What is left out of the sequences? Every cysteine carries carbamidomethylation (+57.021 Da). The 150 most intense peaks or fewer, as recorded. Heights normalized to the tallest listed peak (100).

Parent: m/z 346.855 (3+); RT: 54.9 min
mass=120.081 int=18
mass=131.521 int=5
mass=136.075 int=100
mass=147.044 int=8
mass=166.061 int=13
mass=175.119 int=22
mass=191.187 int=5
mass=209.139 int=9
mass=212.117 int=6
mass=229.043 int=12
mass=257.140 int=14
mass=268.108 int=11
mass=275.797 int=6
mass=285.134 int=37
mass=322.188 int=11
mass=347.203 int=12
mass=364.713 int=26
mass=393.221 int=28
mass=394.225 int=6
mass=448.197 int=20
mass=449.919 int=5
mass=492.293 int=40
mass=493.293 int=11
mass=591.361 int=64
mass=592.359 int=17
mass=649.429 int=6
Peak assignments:
Imm-F	120.081
Imm-Y	136.075
y1	175.119
internal FH-CO	257.140
internal FH	285.134
y2	322.188
y6++	364.713
y3	393.221
y3 M+1	394.225
b3	448.197
y4	492.293
y4 M+1	493.293
y5	591.361
y5 M+1	592.359
Shortlist:
  YFHVVAFR - almost certain
Modifications: none
Share of listed intensity explained: 81%
Bonds covered: 6 of 7
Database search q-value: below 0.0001
From protein: PiggyBac transposable element-derived protein 5 (PGBD5, Q8N414)
Location: 214-221
Observed mass: 1037.543 Da
Stretches of unproven order: Y1-F2

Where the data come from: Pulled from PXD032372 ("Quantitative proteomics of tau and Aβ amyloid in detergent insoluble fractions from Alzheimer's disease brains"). The sample material stems from Homo sapiens. Recorded for this sample: material: frontal cortex; clinical group: Alzheimer's disease. Digestion enzyme: trypsin. For these measurements the instrument was Orbitrap Eclipse and fragmentation was done by HCD.